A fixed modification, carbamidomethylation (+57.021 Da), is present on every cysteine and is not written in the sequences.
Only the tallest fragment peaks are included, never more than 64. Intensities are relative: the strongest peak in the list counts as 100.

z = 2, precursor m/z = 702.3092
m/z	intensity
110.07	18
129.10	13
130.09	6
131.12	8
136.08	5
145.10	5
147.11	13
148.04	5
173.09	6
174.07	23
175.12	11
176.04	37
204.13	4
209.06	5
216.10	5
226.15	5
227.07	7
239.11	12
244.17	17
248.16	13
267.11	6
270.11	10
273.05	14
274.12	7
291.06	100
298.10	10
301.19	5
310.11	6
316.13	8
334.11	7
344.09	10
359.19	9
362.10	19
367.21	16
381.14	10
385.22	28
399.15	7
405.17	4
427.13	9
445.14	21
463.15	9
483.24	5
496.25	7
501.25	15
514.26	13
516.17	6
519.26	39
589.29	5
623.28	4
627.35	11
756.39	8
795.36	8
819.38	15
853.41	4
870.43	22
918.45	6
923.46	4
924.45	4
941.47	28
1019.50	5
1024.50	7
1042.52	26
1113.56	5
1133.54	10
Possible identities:
1) (+27.99)-M(+15.99)DATANELEHTK - probable, 90%
Modifications: formylation on the N-terminus and oxidation on M1
Monoisotopic mass: 1402.6035 Da
Precursor mass error: +0.3 ppm
Share of listed intensity explained: 67%
Backbone bonds with an ion: 11 of 11
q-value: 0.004
Observed mass: 1402.604 Da
Stretches of unproven order: none
Peak labels: 110.07 -> immonium H | 129.10 -> y1-H2O+ | 130.09 -> y1-NH3+ | 145.10 -> int AT-CO | 147.11 -> y1+ | 148.04 -> a1+ | 173.09 -> int AT | 176.04 -> b1+ | 227.07 -> b2-CH4SO+ | 239.11 -> int HT | 248.16 -> y2+ | 267.11 -> int EH | 273.05 -> b2-H2O+ | 291.06 -> b2+ | 298.10 -> b3-CH4SO+ | 334.11 -> a3+ | 344.09 -> b3-H2O+ | 362.10 -> b3+ | 367.21 -> y3-H2O+ | 385.22 -> y3+ | 399.15 -> b4-CH4SO+ | 445.14 -> b4-H2O+ | 463.15 -> b4+ | 496.25 -> y4-H2O+ | 514.26 -> y4+ | 516.17 -> b5-H2O+ | 627.35 -> y5+ | 756.39 -> y6+ | 853.41 -> y7-NH3+ | 870.43 -> y7+ | 923.46 -> y8-H2O+ | 924.45 -> y8-NH3+ | 941.47 -> y8+ | 1024.50 -> y9-H2O+ | 1042.52 -> y9+ | 1113.56 -> y10+

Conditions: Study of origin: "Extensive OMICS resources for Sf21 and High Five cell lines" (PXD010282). The study covers Spodoptera frugiperda and Trichoplusia ni. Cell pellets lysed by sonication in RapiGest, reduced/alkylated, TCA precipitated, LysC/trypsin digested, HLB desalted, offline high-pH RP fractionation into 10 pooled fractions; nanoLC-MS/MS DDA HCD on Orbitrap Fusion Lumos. The sample: strain: Sf21; material: cells; extract: tryptic peptides, high pH reversed-phase prefractionated; method: MaxQuant Andromeda peak list, HCD FTMS. Cleaved with trypsin. The peak lists were processed by MaxQuant, which moves fragments of known charge to their 1+ m/z.